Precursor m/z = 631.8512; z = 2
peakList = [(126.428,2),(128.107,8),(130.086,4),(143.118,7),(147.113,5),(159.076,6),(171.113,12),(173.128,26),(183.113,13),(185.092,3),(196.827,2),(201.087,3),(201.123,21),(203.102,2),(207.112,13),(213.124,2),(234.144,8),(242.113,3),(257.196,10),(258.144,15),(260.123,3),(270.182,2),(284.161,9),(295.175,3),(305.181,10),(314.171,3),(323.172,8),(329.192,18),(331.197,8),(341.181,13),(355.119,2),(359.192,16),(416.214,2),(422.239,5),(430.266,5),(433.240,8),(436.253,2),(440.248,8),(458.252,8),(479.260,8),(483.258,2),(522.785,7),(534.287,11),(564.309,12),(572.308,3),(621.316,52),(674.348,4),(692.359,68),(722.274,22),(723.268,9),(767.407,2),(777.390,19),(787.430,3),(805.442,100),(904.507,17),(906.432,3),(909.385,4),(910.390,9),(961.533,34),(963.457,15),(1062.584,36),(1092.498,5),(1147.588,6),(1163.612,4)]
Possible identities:
- VTTGVLASTQASK [0.99]
Mods: none
Formula: C53H95N15O20
Precursor error: +0.1 ppm
Bonds covered: 11 of 12
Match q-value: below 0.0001
Protein: ABC transporter domain-containing protein (SMACR_05099, A0A8S8ZWU8)
Position in protein: 67-79
Protein's organism: Sordaria macrospora
Precursor neutral mass: 1261.688 Da
Matched peaks: {"147.113": "y1", "234.144": "y2", "305.181": "y3", "433.240": "y4", "534.287": "y5", "621.316": "y6", "692.359": "y7", "805.442": "y8", "904.507": "y9", "961.533": "y10", "1062.584": "y11", "201.123": "b2", "359.192": "b4", "130.086": "y1-NH3", "416.214": "y4-NH3", "674.348": "y7-H2O", "787.430": "y8-H2O", "522.785": "y11-H2O^2", "183.113": "b2-H2O", "284.161": "b3-H2O", "341.181": "b4-H2O", "440.248": "b5-H2O", "173.128": "a2", "331.197": "a4", "159.076": "TG internal", "185.092": "TT-H2O internal", "203.102": "TT internal", "242.113": "TTG-H2O internal", "258.144": "TGV internal", "260.123": "TTG internal", "270.182": "GVL internal"}
Probable second peptide in the scan: VAEGEGVYEPGR [z=2] - b2 171.113, y3 329.192, y7 777.390, y8 906.432, y9 963.457, y10 1092.498

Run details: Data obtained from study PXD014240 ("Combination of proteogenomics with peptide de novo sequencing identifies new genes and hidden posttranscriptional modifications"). Source organism: Sordaria macrospora. Conditions of this sample: strain: R19027 (wild type); genotype: wild type; genome: PRJNA391581; material: mycelium; time: 7 days; medium: BMM liquid medium; method: trypsin digestion, pH 8. Protease used: trypsin.